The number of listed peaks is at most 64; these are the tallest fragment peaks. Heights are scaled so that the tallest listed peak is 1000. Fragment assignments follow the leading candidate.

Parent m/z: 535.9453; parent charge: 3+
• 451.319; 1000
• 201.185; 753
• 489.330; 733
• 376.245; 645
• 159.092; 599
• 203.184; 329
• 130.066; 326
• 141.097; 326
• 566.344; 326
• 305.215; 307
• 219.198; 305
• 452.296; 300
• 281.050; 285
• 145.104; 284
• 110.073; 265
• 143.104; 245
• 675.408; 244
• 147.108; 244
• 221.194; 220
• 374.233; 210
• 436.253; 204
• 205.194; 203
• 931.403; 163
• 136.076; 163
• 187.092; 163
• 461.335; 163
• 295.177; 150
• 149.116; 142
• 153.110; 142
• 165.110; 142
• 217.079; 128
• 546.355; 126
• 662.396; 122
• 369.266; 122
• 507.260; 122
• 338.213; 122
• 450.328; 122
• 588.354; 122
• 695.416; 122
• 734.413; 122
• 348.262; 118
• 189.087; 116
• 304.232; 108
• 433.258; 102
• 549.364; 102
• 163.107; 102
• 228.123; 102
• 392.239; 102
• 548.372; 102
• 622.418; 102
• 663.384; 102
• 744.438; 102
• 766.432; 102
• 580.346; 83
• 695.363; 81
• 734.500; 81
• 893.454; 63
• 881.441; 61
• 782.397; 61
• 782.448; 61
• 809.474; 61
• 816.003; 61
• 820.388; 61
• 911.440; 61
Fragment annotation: [(451.32, "y1 +K(+304.21)"), (566.34, "y2 +D"), (931.40, "y5 +C(+45.99)SE"), (376.25, "b1 +(+304.21)-A"), (489.33, "b2 +L"), (675.41, "b3 +W"), (911.44, "b5 +C(+45.99)S"), (461.34, "a2"), (159.09, "immonium W")]
Hits: {"(+304.21)-ALWC(+45.99)SEDK(+304.21)": "confident, 99%"}
PTMs: an iTRAQ 8-plex tag on the N-terminus, methylthio (MMTS) blocking on C4 and an iTRAQ 8-plex tag on K8
Elemental formula: C56[13C]14H112N16[15N]2O20S2
Mass error: -0.7 ppm
Matched intensity: 30%
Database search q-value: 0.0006
From protein: Serine-threonine kinase receptor-associated protein (STRAP, Q9Y3F4)
Protein positions: 149-156
Measured neutral mass: 1604.814 Da
Order not fixed by the main ion series: C4-S5

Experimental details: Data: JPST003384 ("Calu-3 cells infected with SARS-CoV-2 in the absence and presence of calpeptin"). Organism of origin: Homo sapiens. Experimental condition: strain: Calu-3; material: cells. Peptides were produced with trypsin as the protease. Data acquired on TripleTOF 5600.